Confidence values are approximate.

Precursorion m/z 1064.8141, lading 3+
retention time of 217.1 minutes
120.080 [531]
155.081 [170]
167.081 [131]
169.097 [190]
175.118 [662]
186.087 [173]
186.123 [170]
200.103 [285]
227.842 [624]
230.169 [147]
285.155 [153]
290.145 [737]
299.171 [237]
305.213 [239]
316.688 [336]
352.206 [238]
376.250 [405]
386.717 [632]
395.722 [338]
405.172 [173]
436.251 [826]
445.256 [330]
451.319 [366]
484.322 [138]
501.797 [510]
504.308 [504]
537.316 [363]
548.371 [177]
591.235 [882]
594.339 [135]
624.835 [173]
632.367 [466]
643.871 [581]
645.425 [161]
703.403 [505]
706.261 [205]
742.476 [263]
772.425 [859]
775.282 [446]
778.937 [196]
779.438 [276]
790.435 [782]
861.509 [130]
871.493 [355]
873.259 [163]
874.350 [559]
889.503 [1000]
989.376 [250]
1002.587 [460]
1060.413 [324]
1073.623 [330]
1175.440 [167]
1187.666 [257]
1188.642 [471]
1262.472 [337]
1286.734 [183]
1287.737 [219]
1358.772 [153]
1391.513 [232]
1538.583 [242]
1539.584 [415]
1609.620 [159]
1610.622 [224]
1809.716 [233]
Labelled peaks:
  175.118 y1
  290.145 y2
  405.172 y3
  591.235 y5
  706.261 y6
  873.259 y7
  1060.413 y19^2
  376.250 b1
  504.308 b2
  632.367 b3
  703.403 b4
  790.435 b5
  889.503 b6
  1002.587 b7
  1073.623 b8
  1187.666 b9
  1286.734 b10
  775.282 y7-H3PO4
  874.350 y8-H3PO4
  989.376 y9-H3PO4
  1175.440 y11-H3PO4
  1262.472 y12-H3PO4
  1391.513 y13-H3PO4
  1538.583 y14-H3PO4
  1609.620 y15-H3PO4
  772.425 b5-H2O
  871.493 b6-H2O
  861.509 a6
  186.087 int(AN)
  200.103 int(QA)
  285.155 int(ANV)
  299.171 int(LAN)
  120.080 Imm-F
  305.213 intact tag
  1287.737 b10 iso1
  1539.584 y14-H3PO4 iso1
  1610.622 y15-H3PO4 iso1
Assignment: [TMTpro]-AQQASVLANVAQAFESDADVS[Phospho]DGEDDR
Certainty: secure, 99%
Modified residues: a TMTpro tag on the N-terminus and phosphorylation on S21; Cleavages seen: 16 of 26; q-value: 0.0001; Source protein: Liprin-alpha-1 (PPFIA1, Q13136); Location: 581-607; Organism: Homo sapiens; Order not shown by the fragments: A11-V20, G23-E24

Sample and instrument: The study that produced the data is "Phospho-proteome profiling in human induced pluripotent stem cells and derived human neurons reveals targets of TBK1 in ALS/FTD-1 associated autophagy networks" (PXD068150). Source organism: Homo sapiens. The sample: method: TMTpro 18-plex, Orbitrap HCD MS2. The protease here was trypsin. These are HCD spectra.